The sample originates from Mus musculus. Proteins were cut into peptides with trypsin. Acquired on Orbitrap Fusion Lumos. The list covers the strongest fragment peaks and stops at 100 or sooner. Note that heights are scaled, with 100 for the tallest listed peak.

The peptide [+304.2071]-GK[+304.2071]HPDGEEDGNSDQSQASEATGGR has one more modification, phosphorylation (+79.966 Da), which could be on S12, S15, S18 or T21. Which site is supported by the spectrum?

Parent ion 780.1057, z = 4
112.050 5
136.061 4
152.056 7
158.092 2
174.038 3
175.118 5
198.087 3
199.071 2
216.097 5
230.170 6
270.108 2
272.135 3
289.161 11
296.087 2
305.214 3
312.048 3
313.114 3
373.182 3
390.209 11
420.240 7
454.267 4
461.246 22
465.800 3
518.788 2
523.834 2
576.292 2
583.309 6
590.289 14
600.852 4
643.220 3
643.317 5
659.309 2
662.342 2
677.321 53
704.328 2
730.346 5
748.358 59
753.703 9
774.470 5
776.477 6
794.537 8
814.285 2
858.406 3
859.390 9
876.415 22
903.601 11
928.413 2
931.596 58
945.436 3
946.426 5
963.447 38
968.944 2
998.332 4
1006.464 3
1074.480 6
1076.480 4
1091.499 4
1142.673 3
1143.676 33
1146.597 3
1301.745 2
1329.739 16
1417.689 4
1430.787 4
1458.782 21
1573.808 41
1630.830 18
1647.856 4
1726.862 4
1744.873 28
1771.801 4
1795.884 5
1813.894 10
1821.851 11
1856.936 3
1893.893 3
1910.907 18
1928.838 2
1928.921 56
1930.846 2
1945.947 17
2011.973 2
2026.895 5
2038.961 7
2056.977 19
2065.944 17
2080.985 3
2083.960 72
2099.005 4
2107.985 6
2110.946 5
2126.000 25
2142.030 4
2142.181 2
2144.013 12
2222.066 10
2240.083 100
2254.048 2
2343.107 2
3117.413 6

The answer is S12, corresponding to [+304.2071]-GK[+304.2071]HPDGEEDGNS[+79.9663]DQSQASEATGGR. Localization to S12 is in line with y10 at 963.447, y11 at 1091.499 and b13 at 2026.895; localization to S15 is not. y7 at 677.321, y8 at 748.358 and y10 at 963.447 can be matched with the modification on S12, but not with it on S18. Evidence: y7 at 677.321, y8 at 748.358 and y10 at 963.447. Fits S12. Does not fit T21.

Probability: 99%
Peak labels:
y8: 748.358
b3: 931.596
b13-H3PO4: 1928.921
y7: 677.321
b9: 1573.808
y10: 963.447
b5: 1143.676
b11: 1744.873
y9: 876.415
y5: 461.246
b8: 1458.782
b14-H3PO4: 2056.977
b10: 1630.830
b7: 1329.739
y6: 590.289
b15-H3PO4: 2144.013
y3: 289.161
a3: 903.601
y4: 390.209
b12-H3PO4: 1813.894
y9-NH3: 859.390
b2: 794.537
y11-NH3: 1074.480
precursor: 3117.413
y10-NH3: 946.426
b13: 2026.895
y1: 175.118
y8-H2O: 730.346
int QS: 216.097
a8: 1430.787
b11-H2O: 1726.862
y11: 1091.499
b6++: 600.852
y3-NH3: 272.135
intact tag: 305.214
y10-H2O: 945.436
int PDGEED: 643.220
y4-NH3: 373.182
y9-H2O: 858.406
int QS-H2O: 198.087
b17-H3PO4: 2343.107
a7: 1301.745
y7-H2O: 659.309
int PDG: 270.108
y1-NH3: 158.092